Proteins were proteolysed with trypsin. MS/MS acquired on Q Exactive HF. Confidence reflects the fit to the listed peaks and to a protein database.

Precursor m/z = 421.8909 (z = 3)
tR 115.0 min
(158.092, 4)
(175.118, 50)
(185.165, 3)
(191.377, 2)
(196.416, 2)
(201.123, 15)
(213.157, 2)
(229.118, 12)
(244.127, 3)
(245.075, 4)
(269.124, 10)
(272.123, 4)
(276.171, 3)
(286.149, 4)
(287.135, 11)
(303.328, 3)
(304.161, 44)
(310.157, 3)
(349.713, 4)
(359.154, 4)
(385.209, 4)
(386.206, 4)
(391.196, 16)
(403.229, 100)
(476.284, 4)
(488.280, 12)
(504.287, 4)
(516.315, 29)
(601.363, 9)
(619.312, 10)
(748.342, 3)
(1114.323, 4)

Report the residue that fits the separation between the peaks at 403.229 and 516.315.
The match is leucine or isoleucine (L/I): gap 113.086, residue mass 113.084.

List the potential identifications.
  FKDIDELVER, secure

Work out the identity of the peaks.
ion	m/z
y1	175.118
y2	304.161
y3	403.229
y4	516.315
b2	276.171
b3	391.196
b4	504.287
b5	619.312
b5++	310.157
b6	748.342
y1-NH3	158.092
y2-H2O	286.149
y2-NH3	287.135
y3-NH3	386.206
b4-NH3++	244.127
a4	476.284
internal DI-CO	201.123
internal DI	229.118
internal DE	245.075

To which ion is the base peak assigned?
The ion y3 accounts for m/z 403.229: the last 3 residues (VER), charge 1+.

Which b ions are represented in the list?
b2, b3, b4, b5 and b6.

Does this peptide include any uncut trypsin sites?
1 in total, after K2.